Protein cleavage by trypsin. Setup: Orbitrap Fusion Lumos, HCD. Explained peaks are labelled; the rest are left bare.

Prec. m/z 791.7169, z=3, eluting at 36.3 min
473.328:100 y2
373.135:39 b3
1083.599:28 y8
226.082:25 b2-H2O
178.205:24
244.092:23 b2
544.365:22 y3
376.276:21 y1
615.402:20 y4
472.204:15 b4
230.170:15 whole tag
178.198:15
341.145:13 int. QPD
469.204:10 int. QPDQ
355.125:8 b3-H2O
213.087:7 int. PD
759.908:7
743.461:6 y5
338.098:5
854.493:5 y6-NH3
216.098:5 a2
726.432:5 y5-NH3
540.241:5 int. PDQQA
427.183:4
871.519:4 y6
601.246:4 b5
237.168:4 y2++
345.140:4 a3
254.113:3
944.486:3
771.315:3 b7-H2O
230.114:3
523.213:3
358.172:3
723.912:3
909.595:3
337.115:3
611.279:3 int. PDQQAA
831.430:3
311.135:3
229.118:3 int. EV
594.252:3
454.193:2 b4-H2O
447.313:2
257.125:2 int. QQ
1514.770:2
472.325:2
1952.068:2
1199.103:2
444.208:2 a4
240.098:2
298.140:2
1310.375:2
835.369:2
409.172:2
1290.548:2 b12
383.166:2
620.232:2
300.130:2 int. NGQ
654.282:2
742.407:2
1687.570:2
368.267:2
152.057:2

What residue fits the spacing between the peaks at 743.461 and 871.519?
It works out to 128.058, which fits glutamine (Q) (residue mass 128.059).

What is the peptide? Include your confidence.
[Acetyl]-SNEVETSTTNGQPDQQAAPK[TMT6plex] (0.99)

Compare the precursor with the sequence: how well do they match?
The expected m/z is 791.7171, making the error -0.3 ppm.

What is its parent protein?
Disabled homolog 2 (Dab2, P98078), residues 2 to 21.